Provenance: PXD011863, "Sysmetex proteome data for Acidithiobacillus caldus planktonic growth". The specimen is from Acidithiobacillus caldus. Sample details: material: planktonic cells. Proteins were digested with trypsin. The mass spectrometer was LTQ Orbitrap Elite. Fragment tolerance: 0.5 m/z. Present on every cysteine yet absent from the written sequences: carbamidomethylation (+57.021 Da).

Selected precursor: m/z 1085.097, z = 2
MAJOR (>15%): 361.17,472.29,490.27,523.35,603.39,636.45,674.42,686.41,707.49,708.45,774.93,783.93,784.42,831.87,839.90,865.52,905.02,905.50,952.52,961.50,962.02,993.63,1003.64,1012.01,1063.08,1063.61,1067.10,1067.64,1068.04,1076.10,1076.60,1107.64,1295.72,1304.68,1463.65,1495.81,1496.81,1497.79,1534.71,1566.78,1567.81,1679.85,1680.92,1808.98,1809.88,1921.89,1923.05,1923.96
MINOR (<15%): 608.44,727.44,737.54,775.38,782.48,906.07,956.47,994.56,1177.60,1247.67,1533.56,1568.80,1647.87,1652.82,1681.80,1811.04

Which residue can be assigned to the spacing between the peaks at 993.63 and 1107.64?
A gap of 114.01 fits asparagine (N), residue mass 114.04.

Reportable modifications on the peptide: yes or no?
No, there is none to report.

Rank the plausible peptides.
{"GRIPVIAGTGANSTAEAIELTK": "99%"}

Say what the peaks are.
m/z 361.17: y3
m/z 472.29: y4-H2O
m/z 490.27: y4
m/z 523.35: b5
m/z 603.39: y5
m/z 608.44: a6
m/z 636.45: b6
m/z 674.42: y6
m/z 707.49: b7
m/z 783.93: b17 2+
m/z 865.52: b9
m/z 905.02: b19 2+
m/z 905.50: b10-NH3
m/z 961.50: b20 2+
m/z 993.63: b11
m/z 994.56: b11 iso1
m/z 1076.10: precursor-H2O 2+
m/z 1107.64: b12
m/z 1177.60: b13-NH3
m/z 1247.67: y12
m/z 1295.72: b14
m/z 1304.68: y13
m/z 1495.81: b16
m/z 1496.81: b16 iso1
m/z 1566.78: b17
m/z 1567.81: b17 iso1
m/z 1679.85: b18
m/z 1680.92: b18 iso1
m/z 1808.98: b19
m/z 1809.88: b19 iso1

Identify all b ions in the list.
b5, b6, b7, b9, b11, b12, b14, b16, b17, b18, b19 and b20.